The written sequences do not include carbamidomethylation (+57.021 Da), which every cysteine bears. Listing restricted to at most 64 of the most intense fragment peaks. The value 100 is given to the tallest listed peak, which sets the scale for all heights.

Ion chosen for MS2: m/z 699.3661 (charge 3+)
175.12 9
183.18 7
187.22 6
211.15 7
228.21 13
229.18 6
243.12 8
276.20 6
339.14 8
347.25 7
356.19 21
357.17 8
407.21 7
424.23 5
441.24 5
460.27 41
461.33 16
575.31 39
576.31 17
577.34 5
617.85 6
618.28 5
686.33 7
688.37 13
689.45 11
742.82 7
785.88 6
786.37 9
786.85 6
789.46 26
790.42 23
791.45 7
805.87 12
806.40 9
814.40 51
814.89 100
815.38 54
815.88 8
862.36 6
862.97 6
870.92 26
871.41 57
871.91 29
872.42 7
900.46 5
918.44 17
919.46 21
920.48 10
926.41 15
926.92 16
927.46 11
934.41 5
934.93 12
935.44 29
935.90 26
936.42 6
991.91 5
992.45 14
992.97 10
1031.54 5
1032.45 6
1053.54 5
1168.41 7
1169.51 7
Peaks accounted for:
m/z 814.89: y15++
m/z 871.41: y16++
m/z 460.27: y4+
m/z 575.31: y5+
m/z 935.44: y17++
m/z 789.46: y7+
m/z 356.19: b3+
m/z 576.31: y5+ M+1
m/z 918.44: y8+
m/z 461.33: y4+ M+1
m/z 992.45: y18++
m/z 688.37: y6+
m/z 228.21: b2+
m/z 805.87: y15-NH3++ or y15-H2O++
m/z 786.37: y14++
m/z 175.12: y1+
m/z 339.14: b3-NH3+
m/z 211.15: b2-NH3+
m/z 347.25: y3+
m/z 686.33: y12++
m/z 276.20: y2+
m/z 900.46: y8-H2O+
m/z 441.24: a4+
m/z 1031.54: y9+
Interpretation: LNQIGSLSETLETIDLATR and a sodium ion in place of a proton (+21.982 Da), position not fixed by the fragments
Confidence in the match: 90%
Source protein: Enolase (eno, Q110V4); Protein positions: 337-355; Taxon: Trichodesmium erythraeum

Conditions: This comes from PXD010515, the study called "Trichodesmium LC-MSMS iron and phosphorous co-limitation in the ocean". The sample comes from Trichodesmium erythraeum IMS101. The sample: strain: IMS101. Protease used: trypsin. Mass spectrometer: Orbitrap Fusion. Fragment m/z values are accurate only to about 0.5.